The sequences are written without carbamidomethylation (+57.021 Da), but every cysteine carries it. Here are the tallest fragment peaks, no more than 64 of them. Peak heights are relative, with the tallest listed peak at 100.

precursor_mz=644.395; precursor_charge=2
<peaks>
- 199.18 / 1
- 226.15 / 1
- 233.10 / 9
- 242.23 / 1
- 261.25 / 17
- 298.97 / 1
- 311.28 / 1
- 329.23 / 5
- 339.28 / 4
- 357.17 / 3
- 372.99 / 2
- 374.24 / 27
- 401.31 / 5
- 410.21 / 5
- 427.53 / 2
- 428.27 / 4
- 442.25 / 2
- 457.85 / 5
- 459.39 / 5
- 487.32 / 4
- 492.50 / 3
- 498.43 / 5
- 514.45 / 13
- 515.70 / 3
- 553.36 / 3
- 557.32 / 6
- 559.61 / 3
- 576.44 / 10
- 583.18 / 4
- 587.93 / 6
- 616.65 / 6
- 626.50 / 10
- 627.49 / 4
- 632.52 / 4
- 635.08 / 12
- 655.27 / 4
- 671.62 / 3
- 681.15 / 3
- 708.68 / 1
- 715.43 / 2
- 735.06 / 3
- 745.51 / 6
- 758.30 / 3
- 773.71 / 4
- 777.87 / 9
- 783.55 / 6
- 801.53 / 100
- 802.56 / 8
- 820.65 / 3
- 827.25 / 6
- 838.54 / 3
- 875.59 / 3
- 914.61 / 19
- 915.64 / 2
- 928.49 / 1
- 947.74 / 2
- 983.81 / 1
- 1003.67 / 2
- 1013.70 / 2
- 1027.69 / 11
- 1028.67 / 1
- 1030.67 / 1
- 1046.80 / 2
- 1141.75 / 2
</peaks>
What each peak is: 576.44 y5+, 801.53 y7+ +PK, 401.31 y7++, 914.61 y8+ +I, 457.85 y8++, 1027.69 y9+ +I, 514.45 y9++, 587.93 y10++ +F, 261.25 b2+ +LF, 374.24 b3+ +I, 487.32 b4+ +I, 1013.70 b9+, 1141.75 b10+ +Q, 783.55 y7-H2O+, 233.10 a2+, 459.39 a4+, 802.56 y7+ isotope, 915.64 y8+ isotope, 1028.67 y9+ isotope
Top hit: LFIIPKPGFQK, probability 99%
Calculated mass: 1286.7751 Da
Cleavages seen: 7 of 10
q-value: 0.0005
Protein: Peptidase M16 family protein (NWMN_1188, A0A0H3K8A8)
Protein positions: 24-34
Organism: Staphylococcus aureus
Observed mass: 1286.775 Da
Residues whose order the peaks leave open: P5-K6, P7-F9

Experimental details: Sample source (organism): Staphylococcus aureus subsp. aureus str. Newman. Conditions of this sample: strain: Newman; material: cells; medium: chemically defined medium without methionine; treatment: methionine addition after methionine deprivation; dose: 10 mM methionine. Digestion enzyme: trypsin. Low-resolution MS/MS; allow 0.5 m/z on fragment masses.